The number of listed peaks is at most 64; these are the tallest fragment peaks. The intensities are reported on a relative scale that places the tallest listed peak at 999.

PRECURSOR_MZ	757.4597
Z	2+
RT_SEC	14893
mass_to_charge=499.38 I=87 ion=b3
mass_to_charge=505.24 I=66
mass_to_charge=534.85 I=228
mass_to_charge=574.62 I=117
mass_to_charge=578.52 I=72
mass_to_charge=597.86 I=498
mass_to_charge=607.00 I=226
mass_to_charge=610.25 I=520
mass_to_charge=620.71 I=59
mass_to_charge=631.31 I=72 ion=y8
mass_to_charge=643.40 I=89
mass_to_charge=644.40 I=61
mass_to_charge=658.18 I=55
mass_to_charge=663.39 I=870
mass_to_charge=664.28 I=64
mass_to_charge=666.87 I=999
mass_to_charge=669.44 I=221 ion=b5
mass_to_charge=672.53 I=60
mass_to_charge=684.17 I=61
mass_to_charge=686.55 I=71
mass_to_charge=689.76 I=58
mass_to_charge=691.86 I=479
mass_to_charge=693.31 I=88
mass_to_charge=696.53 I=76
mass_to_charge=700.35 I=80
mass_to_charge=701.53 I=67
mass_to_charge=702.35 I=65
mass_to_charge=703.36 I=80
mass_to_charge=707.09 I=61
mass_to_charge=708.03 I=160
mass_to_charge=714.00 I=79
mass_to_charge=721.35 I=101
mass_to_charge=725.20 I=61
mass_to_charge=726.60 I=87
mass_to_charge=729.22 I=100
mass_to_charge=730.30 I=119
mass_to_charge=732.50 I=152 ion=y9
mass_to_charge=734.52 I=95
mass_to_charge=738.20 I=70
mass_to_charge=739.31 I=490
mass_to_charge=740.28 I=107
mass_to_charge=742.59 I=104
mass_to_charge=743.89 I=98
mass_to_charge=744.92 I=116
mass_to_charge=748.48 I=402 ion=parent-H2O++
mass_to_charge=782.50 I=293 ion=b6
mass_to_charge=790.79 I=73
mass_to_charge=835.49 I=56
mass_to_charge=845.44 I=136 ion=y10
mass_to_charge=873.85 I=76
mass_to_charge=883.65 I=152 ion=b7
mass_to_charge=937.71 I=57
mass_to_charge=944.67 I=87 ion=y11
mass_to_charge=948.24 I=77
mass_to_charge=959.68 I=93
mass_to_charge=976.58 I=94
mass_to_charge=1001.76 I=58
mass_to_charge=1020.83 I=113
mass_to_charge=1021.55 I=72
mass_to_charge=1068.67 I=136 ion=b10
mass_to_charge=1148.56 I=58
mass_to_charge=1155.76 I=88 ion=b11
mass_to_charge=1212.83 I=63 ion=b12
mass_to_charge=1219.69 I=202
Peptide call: [TMT6plex]-GLVAVITGGASGLGL (near certain, 99%)
Calculated mass: 1512.9078 Da
Explained intensity: 19%
From protein: 3-hydroxyacyl-CoA dehydrogenase type-2 (Hsd17b10, O70351)
Measured neutral mass: 1512.905 Da
Termini: one end was not made by the enzyme
Order not fixed by the main ion series: G1-V3, G8-A10, L13-L15

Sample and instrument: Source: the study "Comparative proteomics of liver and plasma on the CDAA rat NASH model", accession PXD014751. The sample derives from Rattus norvegicus. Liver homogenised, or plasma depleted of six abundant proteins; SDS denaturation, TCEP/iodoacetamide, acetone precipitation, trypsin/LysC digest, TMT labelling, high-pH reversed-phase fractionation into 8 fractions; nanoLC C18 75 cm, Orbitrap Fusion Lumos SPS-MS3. Conditions of this sample: strain: Han Wistar (RjHan:WI); time: 12 weeks on diet; diet: CDAA and CSAA animals mixed in one TMT plex. Digestion protease: trypsin. The measurements used Orbitrap Fusion Lumos as the mass spectrometer and CID for fragmentation. The fragment scans are low resolution (about ±0.5 m/z).